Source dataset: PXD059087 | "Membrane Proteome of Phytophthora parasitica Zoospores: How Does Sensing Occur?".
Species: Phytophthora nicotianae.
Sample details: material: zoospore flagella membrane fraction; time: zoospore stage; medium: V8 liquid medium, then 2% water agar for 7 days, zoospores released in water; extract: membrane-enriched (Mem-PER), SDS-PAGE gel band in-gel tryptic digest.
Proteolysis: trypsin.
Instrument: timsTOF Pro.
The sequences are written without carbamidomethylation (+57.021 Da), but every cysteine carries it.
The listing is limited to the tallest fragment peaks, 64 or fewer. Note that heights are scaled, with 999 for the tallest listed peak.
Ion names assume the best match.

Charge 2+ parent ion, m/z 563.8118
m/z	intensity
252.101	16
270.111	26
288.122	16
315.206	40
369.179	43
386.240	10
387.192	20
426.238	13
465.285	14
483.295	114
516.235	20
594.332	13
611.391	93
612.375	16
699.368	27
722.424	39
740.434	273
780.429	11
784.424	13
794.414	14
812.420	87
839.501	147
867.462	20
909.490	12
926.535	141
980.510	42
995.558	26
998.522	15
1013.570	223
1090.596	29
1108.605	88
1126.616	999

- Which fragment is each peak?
  y3 = 315.206 | y4 = 386.240 | y5 = 483.295 | y6 = 611.391 | y7 = 740.434 | y8 = 839.501 | y9 = 926.535 | y10 = 1013.570 | b3 = 288.122 | b4 = 387.192 | b5 = 516.235 | b8 = 812.420 | b10 = 980.510 | y7-H2O = 722.424 | y10-H2O = 995.558 | b3-H2O = 270.111 | b4-H2O = 369.179 | b8-H2O = 794.414 | a8 = 784.424 | parent = 1126.616 | int(EKPA) = 426.238

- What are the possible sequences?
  {"[Acetyl]-ASSVEKPAPAK": "99%"}

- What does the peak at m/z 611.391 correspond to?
  The ion y6 gives the peak at m/z 611.391; it corresponds to the last 6 residues (KPAPAK), charge 1+.

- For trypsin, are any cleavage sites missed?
  There are none.

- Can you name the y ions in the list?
  y3, y4, y5, y6, y7, y8, y9 and y10.